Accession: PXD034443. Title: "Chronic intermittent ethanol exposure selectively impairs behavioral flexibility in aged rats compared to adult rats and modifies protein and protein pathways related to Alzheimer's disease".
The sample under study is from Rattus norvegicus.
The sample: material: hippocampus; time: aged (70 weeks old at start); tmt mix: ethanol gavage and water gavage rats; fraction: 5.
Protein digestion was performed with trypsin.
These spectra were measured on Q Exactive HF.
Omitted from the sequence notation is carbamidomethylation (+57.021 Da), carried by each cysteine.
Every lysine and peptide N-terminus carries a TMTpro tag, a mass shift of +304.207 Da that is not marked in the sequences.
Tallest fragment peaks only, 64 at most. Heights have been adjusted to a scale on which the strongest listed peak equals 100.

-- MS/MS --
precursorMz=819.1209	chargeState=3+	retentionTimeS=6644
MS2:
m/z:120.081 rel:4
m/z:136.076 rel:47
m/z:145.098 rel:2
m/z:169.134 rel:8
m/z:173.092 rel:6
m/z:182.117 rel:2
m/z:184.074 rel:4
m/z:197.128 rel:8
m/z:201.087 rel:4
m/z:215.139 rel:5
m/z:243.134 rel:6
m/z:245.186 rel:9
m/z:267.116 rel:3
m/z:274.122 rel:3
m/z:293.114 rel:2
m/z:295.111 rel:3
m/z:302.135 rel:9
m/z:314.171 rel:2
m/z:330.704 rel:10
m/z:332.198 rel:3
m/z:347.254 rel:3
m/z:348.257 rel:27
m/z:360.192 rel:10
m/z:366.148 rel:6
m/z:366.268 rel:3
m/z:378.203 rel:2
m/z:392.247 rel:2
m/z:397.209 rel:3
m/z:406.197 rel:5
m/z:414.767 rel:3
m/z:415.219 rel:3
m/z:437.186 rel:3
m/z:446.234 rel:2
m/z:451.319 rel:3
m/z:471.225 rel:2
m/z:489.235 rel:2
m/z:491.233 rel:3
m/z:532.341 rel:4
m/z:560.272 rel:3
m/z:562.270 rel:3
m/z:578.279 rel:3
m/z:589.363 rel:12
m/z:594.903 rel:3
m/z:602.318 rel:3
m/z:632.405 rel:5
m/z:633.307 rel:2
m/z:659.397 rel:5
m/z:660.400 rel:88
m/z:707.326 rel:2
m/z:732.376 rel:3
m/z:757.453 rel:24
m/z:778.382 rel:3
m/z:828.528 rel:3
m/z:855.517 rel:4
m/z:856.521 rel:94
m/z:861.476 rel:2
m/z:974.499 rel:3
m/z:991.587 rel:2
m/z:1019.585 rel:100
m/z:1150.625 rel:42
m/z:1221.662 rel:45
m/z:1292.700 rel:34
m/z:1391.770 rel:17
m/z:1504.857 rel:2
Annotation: [(245.186, "y2"), (659.397, "y6"), (532.341, "b3"), (589.363, "b4"), (660.400, "b5"), (757.453, "b6"), (856.521, "b7"), (1019.585, "b8"), (1150.625, "b9"), (1221.662, "b10"), (1292.700, "b11"), (1391.770, "b12"), (1504.857, "b13"), (632.405, "a5"), (828.528, "a7"), (991.587, "a8"), (145.098, "int(TA-CO)"), (169.134, "int(PV-CO)"), (173.092, "int(TA)"), (197.128, "int(PV)"), (201.087, "int(AE)"), (215.139, "int(LT)"), (243.134, "int(LE)"), (267.116, "int(YM-CO)"), (274.122, "int(MAA)"), (293.114, "int(EY)"), (295.111, "int(YM)"), (302.135, "int(TAE)"), (314.171, "int(AEI)"), (360.192, "int(PVY)"), (366.148, "int(YMA)"), (378.203, "int(YLT)"), (406.197, "int(LEY)"), (415.219, "int(LTAE)"), (437.186, "int(YMAA)"), (491.233, "int(PVYM)"), (562.270, "int(PVYMA)"), (633.307, "int(PVYMAA)"), (136.076, "immonium Y")]
Sequence: VGAGAPVYMAAVLEYLTAEIL (0.99)
PTMs: only the fixed ones | Calculated mass: 2454.3405 Da | Backbone bonds with an ion: 13 of 20 | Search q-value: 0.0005 | Cleavage: one end was not made by the enzyme